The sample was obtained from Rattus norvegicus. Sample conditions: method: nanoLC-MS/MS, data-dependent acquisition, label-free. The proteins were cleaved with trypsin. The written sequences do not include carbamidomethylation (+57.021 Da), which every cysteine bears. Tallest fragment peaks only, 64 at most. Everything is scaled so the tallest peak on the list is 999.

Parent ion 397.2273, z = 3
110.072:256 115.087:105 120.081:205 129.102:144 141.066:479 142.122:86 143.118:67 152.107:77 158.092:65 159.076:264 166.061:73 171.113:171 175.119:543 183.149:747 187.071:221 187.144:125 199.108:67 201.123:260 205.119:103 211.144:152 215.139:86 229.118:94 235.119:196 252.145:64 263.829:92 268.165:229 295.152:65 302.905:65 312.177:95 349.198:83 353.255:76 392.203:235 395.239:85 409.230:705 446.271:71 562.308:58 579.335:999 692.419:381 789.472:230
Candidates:
1) ADLTPIGLPHR | 0.99
Mass error: -1.2 ppm
Backbone bonds with an ion: 7 of 10
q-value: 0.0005
Source protein: Cytochrome P450 2B12 (Cyp2b12, P33272)
Protein's organism: Rattus norvegicus
Neutral mass: 1188.660 Da
Peptide ends: one end was not made by the enzyme
Residues the ladder does not order: A1-D2, L3-T4, G7-L8
Fragment matches:
110.072  Imm-H
143.118  int IG-CO
158.092  y1-NH3
159.076  a2
171.113  int IG
175.119  y1
183.149  int PI-CO
187.071  b2
187.144  int LT-CO
199.108  int TP
201.123  int DL-CO
205.119  y3(2+)
211.144  int PI
215.139  int LT
229.118  int DL
235.119  int PH
268.165  int PIG
295.152  y2-NH3
312.177  y2
392.203  y3-NH3
395.239  y7(2+)
409.230  y3
562.308  y5-NH3
579.335  y5
692.419  y6
789.472  y7